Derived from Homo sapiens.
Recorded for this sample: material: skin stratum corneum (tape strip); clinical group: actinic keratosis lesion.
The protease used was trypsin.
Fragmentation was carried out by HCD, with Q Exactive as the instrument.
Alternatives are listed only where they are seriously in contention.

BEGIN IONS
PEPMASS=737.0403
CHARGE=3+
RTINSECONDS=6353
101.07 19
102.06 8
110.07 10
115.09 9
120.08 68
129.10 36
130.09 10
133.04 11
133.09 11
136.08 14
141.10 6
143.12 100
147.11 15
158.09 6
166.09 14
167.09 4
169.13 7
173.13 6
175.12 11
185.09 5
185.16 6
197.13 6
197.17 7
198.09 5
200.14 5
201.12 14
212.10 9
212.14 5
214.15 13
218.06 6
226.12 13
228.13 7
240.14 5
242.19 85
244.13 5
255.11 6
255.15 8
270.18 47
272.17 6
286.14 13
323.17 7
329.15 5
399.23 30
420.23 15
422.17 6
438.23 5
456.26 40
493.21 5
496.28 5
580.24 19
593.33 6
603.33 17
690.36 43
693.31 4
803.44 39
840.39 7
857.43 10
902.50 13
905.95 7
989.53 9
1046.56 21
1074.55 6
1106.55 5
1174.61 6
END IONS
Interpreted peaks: {"175.12": "y1", "272.17": "y2", "456.26": "y4", "603.33": "y5", "690.36": "y6", "803.44": "y7", "902.50": "y8", "989.53": "y9", "1046.56": "y10", "1174.61": "y11", "857.43": "y16²⁺", "905.95": "y17²⁺", "270.18": "b2", "399.23": "b3", "496.28": "b4", "593.33": "b5", "158.09": "y1-NH3", "255.15": "y2-NH3", "143.12": "a1", "242.19": "a2", "173.13": "int(IS-CO)", "185.09": "int(PS)", "201.12": "int(IS)", "218.06": "int(GC(cam))", "226.12": "int(PQ)", "244.13": "int(GSV)", "323.17": "int(PPQ)", "420.23": "int(PPPQ)", "101.07": "immonium Q", "102.06": "immonium E", "120.08": "immonium F", "133.04": "immonium C(cam)"}
Top candidate: (cam)-LVEPPPQGC(cam)QGSVISFPSPR (70%)